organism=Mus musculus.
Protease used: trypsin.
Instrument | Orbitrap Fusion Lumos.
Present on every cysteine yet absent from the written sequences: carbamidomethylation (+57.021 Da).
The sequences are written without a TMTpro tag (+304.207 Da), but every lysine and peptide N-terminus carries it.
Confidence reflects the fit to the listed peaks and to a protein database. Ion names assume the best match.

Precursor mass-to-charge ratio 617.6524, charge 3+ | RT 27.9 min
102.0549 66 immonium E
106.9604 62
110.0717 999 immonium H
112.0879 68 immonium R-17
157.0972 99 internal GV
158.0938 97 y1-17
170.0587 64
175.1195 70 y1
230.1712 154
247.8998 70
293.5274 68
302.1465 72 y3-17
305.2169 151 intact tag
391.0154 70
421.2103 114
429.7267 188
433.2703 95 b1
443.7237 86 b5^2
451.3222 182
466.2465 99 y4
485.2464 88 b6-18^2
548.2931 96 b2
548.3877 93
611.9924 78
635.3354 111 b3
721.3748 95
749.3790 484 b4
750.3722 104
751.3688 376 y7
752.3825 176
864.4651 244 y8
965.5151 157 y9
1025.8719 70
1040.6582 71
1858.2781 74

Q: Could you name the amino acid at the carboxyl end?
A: Arginine [R].

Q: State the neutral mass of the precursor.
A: It is 1849.935 Da, since (m/z − 1.00728) × 3 gives that value.

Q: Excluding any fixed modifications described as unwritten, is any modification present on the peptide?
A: None to report.

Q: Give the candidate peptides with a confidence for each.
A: QDSNHTIGVEFGSR
Probability correct: 0.99

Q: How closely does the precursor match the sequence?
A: Theoretical m/z = 617.6487, thus error = +6.0 ppm.

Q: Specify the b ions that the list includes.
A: b1, b2, b3, b4 and b5.